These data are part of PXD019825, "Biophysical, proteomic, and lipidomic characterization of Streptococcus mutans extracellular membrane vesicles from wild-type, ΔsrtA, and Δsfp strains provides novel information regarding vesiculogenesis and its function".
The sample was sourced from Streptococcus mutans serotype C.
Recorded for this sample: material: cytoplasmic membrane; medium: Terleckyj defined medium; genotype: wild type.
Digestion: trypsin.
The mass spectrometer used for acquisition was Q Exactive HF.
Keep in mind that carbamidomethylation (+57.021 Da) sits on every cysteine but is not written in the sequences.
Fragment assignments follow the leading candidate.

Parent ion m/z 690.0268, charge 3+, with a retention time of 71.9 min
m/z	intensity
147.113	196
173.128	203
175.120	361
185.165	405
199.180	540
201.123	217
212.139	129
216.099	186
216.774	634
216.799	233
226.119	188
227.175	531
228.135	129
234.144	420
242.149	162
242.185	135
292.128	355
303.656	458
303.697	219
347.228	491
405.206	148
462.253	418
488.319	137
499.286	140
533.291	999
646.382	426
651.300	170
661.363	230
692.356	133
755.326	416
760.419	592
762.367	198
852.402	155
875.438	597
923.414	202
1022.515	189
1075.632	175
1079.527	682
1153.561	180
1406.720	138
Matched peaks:
147.113: y1
234.144: y2
347.228: y3
462.253: y4
533.291: y5
760.419: y7
875.438: y8
1022.515: y9
1079.527: y10
242.185: b2
646.382: b5
173.128: internal-LS-CO
201.123: internal-LS
216.099: internal-QS
228.135: internal-NI
242.149: internal-QL
292.128: internal-YQ
Proposed sequence: IKYQLQSQGFDNIADLSK
Confidence in the match: secure
Modified residues: none; Calculated monoisotopic mass: 2067.0637 Da; Precursor error: -2.5 ppm; Bond coverage: 11 of 17; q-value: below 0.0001; Residues the ladder does not order: I1-K2, Y3-L5, Q6-Q8, N12-I13